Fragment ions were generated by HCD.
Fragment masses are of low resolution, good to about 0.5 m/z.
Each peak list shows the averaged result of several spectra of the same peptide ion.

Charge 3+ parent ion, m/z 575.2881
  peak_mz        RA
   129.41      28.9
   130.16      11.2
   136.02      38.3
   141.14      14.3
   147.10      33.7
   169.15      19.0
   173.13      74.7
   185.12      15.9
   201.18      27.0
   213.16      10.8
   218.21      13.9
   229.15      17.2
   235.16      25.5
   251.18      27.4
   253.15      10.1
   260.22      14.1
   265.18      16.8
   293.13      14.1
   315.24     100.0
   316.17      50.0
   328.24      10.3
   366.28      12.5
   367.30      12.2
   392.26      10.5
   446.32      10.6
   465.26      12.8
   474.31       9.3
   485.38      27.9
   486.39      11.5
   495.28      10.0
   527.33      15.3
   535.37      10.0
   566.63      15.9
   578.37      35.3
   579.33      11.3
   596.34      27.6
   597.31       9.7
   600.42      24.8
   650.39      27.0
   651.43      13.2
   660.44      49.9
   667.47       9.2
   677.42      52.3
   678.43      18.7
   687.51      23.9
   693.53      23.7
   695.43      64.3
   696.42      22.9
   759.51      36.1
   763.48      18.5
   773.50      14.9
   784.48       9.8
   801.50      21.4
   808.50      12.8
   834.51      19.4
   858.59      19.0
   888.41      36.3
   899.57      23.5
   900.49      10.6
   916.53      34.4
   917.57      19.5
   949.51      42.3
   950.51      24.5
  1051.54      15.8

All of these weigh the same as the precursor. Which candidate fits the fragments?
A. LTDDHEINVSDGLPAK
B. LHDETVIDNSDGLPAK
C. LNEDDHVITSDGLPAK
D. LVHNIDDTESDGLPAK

B, that is, LHDETVIDNSDGLPAK. b and y ions matched in the spectrum: 7 for A, 14 for B, 6 for C and 8 for D.

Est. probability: 0.99
Fragment assignments: {"315.24": "y3", "695.43": "b6", "677.42": "b6-H2O", "578.37": "b5-H2O", "916.53": "y9", "147.10": "y1", "485.38": "y5", "596.34": "b5", "251.18": "b2", "201.18": "y2-NH3", "600.42": "y6", "687.51": "y7", "696.42": "b6 iso1", "801.50": "y8", "917.57": "y9 iso1", "678.43": "b6-H2O iso1", "218.21": "y2", "808.50": "b7", "366.28": "b3", "486.39": "y5 iso1", "579.33": "b5-H2O iso1", "130.16": "y1-NH3", "495.28": "b4", "784.48": "y8-NH3", "597.31": "b5 iso1"}